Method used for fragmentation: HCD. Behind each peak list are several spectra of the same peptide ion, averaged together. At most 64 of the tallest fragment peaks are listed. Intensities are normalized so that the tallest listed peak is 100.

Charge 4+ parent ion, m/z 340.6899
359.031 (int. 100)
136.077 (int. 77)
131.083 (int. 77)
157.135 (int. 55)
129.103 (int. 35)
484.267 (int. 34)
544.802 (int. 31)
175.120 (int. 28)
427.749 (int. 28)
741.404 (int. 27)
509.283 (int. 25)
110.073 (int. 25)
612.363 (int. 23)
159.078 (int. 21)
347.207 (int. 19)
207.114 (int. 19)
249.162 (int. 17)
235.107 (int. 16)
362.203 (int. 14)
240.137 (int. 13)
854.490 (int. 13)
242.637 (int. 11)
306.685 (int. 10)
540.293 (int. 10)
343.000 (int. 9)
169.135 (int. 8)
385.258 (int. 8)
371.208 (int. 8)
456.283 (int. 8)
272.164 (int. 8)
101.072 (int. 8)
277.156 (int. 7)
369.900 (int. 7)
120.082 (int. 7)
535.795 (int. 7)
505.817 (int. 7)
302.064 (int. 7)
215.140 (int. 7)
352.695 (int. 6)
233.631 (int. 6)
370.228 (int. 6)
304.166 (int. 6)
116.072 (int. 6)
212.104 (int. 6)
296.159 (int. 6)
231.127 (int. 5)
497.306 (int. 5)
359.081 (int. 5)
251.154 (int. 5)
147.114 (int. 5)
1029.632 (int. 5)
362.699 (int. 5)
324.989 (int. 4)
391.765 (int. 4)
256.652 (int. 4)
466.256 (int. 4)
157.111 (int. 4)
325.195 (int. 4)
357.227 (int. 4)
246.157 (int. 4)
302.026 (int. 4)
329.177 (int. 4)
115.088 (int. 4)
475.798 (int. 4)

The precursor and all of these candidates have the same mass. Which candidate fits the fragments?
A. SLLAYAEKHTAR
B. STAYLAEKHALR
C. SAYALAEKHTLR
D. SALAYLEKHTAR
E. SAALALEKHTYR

SALAYLEKHTAR, option D. In terms of matched b and y ions, the counts are 10 for A, 1 for B, 4 for C, 15 for D and 4 for E.

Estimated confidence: near certain
Fragment annotation:
- y1, 175.120
- y2, 246.157
- y3, 347.207
- y4, 484.267
- y4^2+, 242.637
- y5, 612.363
- y5^2+, 306.685
- y6, 741.404
- y6^2+, 371.208
- y7, 854.490
- y7^2+, 427.749
- y8^2+, 509.283
- y9^2+, 544.802
- b2, 159.078
- b3, 272.164
- y1-H2O, 157.111
- y4-H2O, 466.256
- y4-H2O^2+, 233.631
- y6-H2O^2+, 362.203
- y6-NH3^2+, 362.699
- y9-H2O^2+, 535.795
- a2, 131.083
- int AY-CO, 207.114
- int AY, 235.107
- int YL-CO, 249.162
- int YL, 277.156
- imm H, 110.073
- imm Y, 136.077